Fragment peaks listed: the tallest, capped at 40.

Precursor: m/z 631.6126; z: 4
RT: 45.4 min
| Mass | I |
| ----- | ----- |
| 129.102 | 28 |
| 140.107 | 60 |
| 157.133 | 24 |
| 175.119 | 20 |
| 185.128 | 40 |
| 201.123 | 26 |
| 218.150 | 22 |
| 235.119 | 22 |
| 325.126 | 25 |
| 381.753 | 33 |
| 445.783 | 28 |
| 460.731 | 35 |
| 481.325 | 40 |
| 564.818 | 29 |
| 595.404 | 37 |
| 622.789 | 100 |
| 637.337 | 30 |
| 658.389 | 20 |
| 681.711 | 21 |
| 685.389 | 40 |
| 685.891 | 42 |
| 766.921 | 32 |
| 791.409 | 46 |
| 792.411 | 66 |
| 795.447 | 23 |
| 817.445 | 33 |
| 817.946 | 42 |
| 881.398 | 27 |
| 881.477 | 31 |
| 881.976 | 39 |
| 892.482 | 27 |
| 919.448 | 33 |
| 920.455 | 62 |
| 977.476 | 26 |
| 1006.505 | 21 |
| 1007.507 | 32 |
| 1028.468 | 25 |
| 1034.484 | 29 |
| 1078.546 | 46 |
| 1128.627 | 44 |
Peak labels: 658.389 y6 | 795.447 y7 +H | 1128.627 y10 +PVH | 564.818 y10++ | 685.389 y12++ +GK(prop) | 766.921 y13++ +Y | 817.445 y14++ +T | 881.477 y16++ +GA | 681.711 y18+++ +PK(prop) | 481.325 b4 | 381.753 b6++ +PK(prop) | 445.783 b8++ +GA | 129.102 y1-H2O | 685.891 y12++ M+1 | 817.946 y14++ M+1 | 881.976 y16++ M+1
Proposed peptide: KRPVPK(prop)GATYGK(prop)PVHHGVNQLK
Reliability: 40%

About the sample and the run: The study covers Escherichia coli and Homo sapiens. Cleavage enzyme: trypsin. Mass spectrometer Orbitrap Eclipse, fragmentation HCD.